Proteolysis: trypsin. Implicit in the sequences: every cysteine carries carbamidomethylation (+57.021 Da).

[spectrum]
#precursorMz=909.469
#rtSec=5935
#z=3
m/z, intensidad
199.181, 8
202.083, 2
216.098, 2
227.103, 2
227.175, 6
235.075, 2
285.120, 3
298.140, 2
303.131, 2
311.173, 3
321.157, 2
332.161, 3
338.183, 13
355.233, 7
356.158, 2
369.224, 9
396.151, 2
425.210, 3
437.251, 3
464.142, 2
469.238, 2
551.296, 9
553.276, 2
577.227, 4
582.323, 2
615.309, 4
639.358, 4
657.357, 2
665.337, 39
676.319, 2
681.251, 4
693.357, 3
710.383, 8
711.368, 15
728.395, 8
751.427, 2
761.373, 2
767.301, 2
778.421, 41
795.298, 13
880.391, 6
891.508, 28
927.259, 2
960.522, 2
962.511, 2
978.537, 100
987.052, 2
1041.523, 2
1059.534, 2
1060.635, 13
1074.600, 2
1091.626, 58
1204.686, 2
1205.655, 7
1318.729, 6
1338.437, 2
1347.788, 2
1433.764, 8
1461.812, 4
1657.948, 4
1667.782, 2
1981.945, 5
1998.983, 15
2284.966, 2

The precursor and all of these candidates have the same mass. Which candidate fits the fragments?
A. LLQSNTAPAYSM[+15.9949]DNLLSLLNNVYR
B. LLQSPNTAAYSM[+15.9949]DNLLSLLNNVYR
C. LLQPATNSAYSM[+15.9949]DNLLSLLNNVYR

Choice A, LLQSNTAPAYSM[+15.9949]DNLLSLLNNVYR. Ion matches (b and y): 17 for A, 14 for B and 14 for C.

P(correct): 99%
Peak identities:
978.537 → y8
1091.626 → y9
778.421 → y6
665.337 → y5
891.508 → y7
711.368 → b7-NH3
1998.983 → y17
338.183 → y2
551.296 → y4
728.395 → b7
199.181 → a2
710.383 → b7-H2O
1433.764 → y12
355.233 → b3
1318.729 → y11
227.175 → b2
1981.945 → y17-NH3
681.251 → internal PAYSM[+15.9949]D
639.358 → b6-H2O
437.251 → y3
285.120 → internal SNT-H2O
332.161 → internal PAY
657.357 → b6
960.522 → y8-H2O
1204.686 → y10
1074.600 → y9-NH3
1041.523 → b10-H2O
202.083 → internal SN
216.098 → internal QS
464.142 → internal SM[+15.9949]DN
235.075 → internal SM[+15.9949]
1059.534 → b10
321.157 → y2-NH3
303.131 → internal SNT